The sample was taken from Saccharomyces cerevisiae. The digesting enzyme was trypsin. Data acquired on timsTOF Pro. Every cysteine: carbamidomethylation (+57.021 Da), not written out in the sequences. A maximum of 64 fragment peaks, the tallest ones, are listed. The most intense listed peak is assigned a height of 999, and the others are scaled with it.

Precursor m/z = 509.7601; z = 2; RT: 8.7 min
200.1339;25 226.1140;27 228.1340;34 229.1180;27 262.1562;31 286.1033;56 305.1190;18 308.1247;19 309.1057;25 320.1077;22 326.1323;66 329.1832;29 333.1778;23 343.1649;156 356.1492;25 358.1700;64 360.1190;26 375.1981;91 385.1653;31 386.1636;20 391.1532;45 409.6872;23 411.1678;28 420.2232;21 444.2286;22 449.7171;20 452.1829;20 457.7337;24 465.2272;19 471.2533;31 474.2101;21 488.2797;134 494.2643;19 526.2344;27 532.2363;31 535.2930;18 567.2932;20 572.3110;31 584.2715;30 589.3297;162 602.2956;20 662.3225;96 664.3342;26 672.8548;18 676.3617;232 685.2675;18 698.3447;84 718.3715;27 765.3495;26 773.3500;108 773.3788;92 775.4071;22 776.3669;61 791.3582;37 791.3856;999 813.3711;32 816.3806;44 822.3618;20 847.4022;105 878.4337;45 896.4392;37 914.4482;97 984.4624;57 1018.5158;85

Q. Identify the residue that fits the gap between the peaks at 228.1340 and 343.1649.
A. Taking the difference yields 115.0309, in agreement with aspartate (D), residue mass 115.0269.

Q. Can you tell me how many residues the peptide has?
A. The peptide is 9 residues long.

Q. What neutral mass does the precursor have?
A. Subtract 1.00728 from the m/z and multiply the result by 2: 1017.506 Da.

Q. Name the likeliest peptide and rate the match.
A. NIDSTLNNK (confident, 99%)

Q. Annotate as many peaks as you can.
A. 228.13 is b2+; 229.12 is internal ID; 326.13 is b3-NH3+; 329.18 is internal TLN; 343.16 is b3+; 358.17 is y3-NH3+; 375.20 is y3+; 444.23 is y8-NH3++; 471.25 is y4-NH3+; 488.28 is y4+; 589.33 is y5+; 676.36 is y6+; 773.38 is y7-H2O+; 791.39 is y7+; 1018.52 is prec+

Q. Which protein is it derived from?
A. Mannan polymerase II complex ANP1 subunit (ANP1, P32629), residues 411 to 419.

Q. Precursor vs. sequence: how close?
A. Using the theoretical m/z of 509.7618, one obtains an error of -3.4 ppm.

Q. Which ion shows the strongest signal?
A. The peak at m/z 791.3856 comes from y7+, that is, the last 7 residues (DSTLNNK), charge 1+.